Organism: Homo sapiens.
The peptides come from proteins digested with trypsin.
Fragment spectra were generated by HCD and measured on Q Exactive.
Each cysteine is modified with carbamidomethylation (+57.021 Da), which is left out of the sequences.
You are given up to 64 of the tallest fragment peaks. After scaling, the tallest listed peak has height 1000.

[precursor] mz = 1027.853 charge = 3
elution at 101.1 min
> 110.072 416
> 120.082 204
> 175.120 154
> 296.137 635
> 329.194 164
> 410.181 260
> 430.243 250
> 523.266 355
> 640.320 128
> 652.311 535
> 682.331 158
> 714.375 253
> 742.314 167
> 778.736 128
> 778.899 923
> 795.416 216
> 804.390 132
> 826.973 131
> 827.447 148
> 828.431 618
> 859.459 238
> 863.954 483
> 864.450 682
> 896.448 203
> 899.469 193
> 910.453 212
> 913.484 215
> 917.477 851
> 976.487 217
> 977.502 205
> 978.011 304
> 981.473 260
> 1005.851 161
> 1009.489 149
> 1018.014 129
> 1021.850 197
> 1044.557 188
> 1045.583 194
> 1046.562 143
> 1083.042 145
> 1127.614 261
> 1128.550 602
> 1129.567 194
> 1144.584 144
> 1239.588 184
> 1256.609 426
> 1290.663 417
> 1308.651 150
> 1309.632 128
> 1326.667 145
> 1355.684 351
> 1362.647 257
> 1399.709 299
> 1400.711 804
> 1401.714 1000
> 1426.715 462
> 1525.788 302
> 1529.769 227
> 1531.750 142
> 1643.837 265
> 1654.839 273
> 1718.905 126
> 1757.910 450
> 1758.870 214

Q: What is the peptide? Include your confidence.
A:
#1 EREEFLIPIYHQ(+0.98)VAVQFADLHDTPGR | 99%

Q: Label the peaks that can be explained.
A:
175.12 → y1+
329.19 → y3+
430.24 → y4+
682.33 → y6+
795.42 → y7+
910.45 → y8+
981.47 → y9+
1128.55 → y10+
1256.61 → y11+
1355.68 → y12+
1426.72 → y13+
1525.79 → y14+
1654.84 → y15+
896.45 → y16++
1083.04 → y19++
804.39 → b6+
917.48 → b7+
1127.61 → b9+
714.38 → b11++
778.90 → b12++
828.43 → b13++
863.95 → b14++
913.48 → b15++
977.50 → b16++
1326.67 → b22++
1239.59 → y11-NH3+
899.47 → b7-H2O+
1021.85 → prec-H2O+++
110.07 → Imm-H
120.08 → Imm-F
864.45 → b14++ isotope
978.01 → b16++ isotope

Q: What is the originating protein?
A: Acetyl-CoA carboxylase 1 (ACACA, Q13085), residues 2170 to 2195.